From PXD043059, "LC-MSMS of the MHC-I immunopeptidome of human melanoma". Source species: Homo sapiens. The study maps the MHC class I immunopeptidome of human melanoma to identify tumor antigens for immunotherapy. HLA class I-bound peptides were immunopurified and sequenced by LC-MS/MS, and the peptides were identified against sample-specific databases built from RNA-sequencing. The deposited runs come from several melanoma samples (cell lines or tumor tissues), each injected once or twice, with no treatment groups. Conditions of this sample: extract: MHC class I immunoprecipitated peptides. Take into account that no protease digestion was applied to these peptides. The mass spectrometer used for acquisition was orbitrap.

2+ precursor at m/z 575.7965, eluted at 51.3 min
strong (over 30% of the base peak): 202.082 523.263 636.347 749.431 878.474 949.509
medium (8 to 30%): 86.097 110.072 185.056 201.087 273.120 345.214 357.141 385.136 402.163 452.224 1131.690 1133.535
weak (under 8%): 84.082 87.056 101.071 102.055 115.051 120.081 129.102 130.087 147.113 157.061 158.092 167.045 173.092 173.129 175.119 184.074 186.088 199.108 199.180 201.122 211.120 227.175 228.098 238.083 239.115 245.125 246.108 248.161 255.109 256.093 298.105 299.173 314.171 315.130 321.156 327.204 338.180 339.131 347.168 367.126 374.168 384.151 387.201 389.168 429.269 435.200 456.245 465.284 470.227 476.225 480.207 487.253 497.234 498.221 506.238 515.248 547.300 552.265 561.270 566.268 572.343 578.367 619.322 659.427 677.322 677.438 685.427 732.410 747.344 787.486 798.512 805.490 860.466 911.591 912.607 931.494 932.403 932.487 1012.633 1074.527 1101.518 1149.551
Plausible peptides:
- SNAEILANYR (confident, 99%)
PTMs: none
Monoisotopic mass: 1149.5778 Da
Mass error: +0.5 ppm
Explained intensity: 73%
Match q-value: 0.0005
Protein match: Uveal autoantigen with coiled-coil domains and ankyrin repeats (UACA, Q9BZF9)
Organism: Homo sapiens
Order not fixed by the main ion series: S1-N2
Peak identities:
636.347: y5
749.431: y6
202.082: b2
949.509: y8
878.474: y7
523.263: y4
273.120: b3
402.163: b4
385.136: b4-NH3
452.224: y3
86.097: immonium L/I
185.056: b2-NH3
201.087: internal-AE
175.119: y1
256.093: b3-NH3
860.466: y7-H2O
314.171: internal-AEI
435.200: y3-NH3
374.168: a4
338.180: y2
506.238: y4-NH3
186.088: internal-NA
515.248: b5
619.322: y5-NH3
384.151: b4-H2O
321.156: y2-NH3
498.221: b5-NH3
255.109: b3-H2O
227.175: internal-IL
173.092: internal-AE-CO
158.092: y1-NH3
315.130: internal-NAE
102.055: immonium E
487.253: a5
497.234: b5-H2O
732.410: y6-NH3
199.180: internal-IL-CO
932.487: y8-NH3
931.494: y8-H2O
299.173: internal-LAN
87.056: immonium N
184.074: b2-H2O
245.125: a3
Probably co-isolated: HTILLVQPTK (2+, m/z 575.35): y1 147.113, b2 239.115, y2 248.161, y3 345.214, b4 465.284, y5 572.343, b5 578.367, b6 677.438, y6 685.427, y7 798.512, b7 805.490, y8 911.591